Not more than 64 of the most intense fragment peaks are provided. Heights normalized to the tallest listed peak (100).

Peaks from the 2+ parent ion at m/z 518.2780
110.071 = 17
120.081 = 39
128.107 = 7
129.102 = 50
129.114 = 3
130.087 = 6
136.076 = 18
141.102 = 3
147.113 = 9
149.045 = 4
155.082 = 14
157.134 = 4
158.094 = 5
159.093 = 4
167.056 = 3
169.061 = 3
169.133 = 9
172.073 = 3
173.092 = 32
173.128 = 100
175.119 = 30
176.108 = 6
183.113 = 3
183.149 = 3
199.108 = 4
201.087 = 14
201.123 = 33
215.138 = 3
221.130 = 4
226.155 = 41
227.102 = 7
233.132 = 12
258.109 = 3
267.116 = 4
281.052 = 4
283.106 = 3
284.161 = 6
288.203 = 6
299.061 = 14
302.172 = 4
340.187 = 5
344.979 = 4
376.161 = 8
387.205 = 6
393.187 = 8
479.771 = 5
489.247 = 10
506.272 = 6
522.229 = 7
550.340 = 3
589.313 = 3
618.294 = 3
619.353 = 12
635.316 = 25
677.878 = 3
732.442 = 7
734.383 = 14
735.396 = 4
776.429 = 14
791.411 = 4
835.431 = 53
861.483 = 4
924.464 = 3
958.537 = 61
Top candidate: TVTVLEW(+31.99)R, 0.90
Modified residues: dioxidation on W7 | Molecular formula: C46H74N12O15 | Explained intensity: 38% | Bonds covered: 6 of 7 | Protein match: Collagen alpha-1(XXVI) chain (COL26A1, Q96A83) | Location: 109-116 | Organism: Homo sapiens | Observed mass: 1034.541 Da | Residues the ladder does not order: T1-V2
Labelled peaks:
110.071 = 17 [unknown]
120.081 = 39 [unknown]
128.107 = 7 [unknown]
129.102 = 50 [unknown]
129.114 = 3 [immonium R]
130.087 = 6 [unknown]
136.076 = 18 [unknown]
141.102 = 3 [unknown]
147.113 = 9 [unknown]
149.045 = 4 [unknown]
155.082 = 14 [unknown]
157.134 = 4 [unknown]
158.094 = 5 [y1-NH3]
159.093 = 4 [immonium W]
167.056 = 3 [unknown]
169.061 = 3 [unknown]
169.133 = 9 [unknown]
172.073 = 3 [unknown]
173.092 = 32 [unknown]
173.128 = 100 [a2]
175.119 = 30 [y1]
176.108 = 6 [unknown]
183.113 = 3 [b2-H2O]
183.149 = 3 [unknown]
199.108 = 4 [unknown]
201.087 = 14 [unknown]
201.123 = 33 [b2]
215.138 = 3 [unknown]
221.130 = 4 [unknown]
226.155 = 41 [unknown]
227.102 = 7 [unknown]
233.132 = 12 [unknown]
258.109 = 3 [unknown]
267.116 = 4 [unknown]
281.052 = 4 [unknown]
283.106 = 3 [unknown]
284.161 = 6 [b3-H2O]
288.203 = 6 [unknown]
299.061 = 14 [unknown]
302.172 = 4 [b3]
340.187 = 5 [unknown]
344.979 = 4 [unknown]
376.161 = 8 [y2-NH3]
387.205 = 6 [unknown]
393.187 = 8 [y2]
479.771 = 5 [unknown]
489.247 = 10 [unknown]
506.272 = 6 [unknown]
522.229 = 7 [y3]
550.340 = 3 [unknown]
589.313 = 3 [unknown]
618.294 = 3 [y4-NH3]
619.353 = 12 [unknown]
635.316 = 25 [y4]
677.878 = 3 [unknown]
732.442 = 7 [unknown]
734.383 = 14 [y5]
735.396 = 4 [unknown]
776.429 = 14 [unknown]
791.411 = 4 [unknown]
835.431 = 53 [y6]
861.483 = 4 [unknown]
924.464 = 3 [unknown]
958.537 = 61 [unknown]

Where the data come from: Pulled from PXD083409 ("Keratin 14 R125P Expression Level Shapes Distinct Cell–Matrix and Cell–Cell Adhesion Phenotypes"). Species: Homo sapiens. Sample details: material: integrin adhesion complexes from keratinocytes; time: 72 h culture; extract: DTBP-crosslinked integrin adhesion complex isolation, in-gel trypsin digestion. Digest: trypsin. Mass spectrometer used: Q Exactive HF.